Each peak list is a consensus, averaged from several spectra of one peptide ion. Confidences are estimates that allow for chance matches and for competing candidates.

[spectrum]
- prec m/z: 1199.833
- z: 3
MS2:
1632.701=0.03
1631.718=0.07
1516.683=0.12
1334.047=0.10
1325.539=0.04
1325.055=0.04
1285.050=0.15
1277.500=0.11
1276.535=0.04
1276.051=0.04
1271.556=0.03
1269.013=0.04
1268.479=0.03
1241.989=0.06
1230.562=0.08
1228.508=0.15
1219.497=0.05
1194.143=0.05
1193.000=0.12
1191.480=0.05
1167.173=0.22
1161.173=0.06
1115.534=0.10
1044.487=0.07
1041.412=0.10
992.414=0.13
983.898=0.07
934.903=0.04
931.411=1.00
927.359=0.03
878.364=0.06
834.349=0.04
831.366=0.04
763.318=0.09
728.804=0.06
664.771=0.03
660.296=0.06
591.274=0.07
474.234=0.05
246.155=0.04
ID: (+144.10)-EAEGEGNTGSDHQS(+79.97)TELDGTQDAIPAGDESEAR
Estimated confidence: 70%
Alternatives: (+144.10)-EAEGEGNTGSDHQST(+79.97)ELDGTQDAIPAGDESEAR (25%)
The site of the modification is ambiguous.
Ion assignments, taking the likeliest candidate:
246.155,y2
591.274,y5
763.318,y7
834.349,y8
931.411,y9
1044.487,y10
1115.534,y11
1230.562,y12
1516.683,y15
1631.718,y16
474.234,b3
660.296,b5
831.366,b7
1191.480,b11
664.771,b12 2+
728.804,b13 2+
927.359,b16 2+
983.898,b17 2+
1041.412,b18 2+
1241.989,b22 2+
1277.500,b23 2+
1334.047,b24 2+
878.364,b16-H3PO4 2+
934.903,b17-H3PO4 2+
992.414,b18-H3PO4 2+
1193.000,b22-H3PO4 2+
1228.508,b23-H3PO4 2+
1268.479,b23-H2O 2+
1269.013,b23-NH3 2+
1285.050,b24-H3PO4 2+
1325.055,b24-H2O 2+
1325.539,b24-NH3 2+
1167.173,p-H3PO4 3+
1194.143,p-NH3 3+
1632.701,y16 iso1

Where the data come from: The sample material stems from Mus musculus. Fragmentation mode: HCD.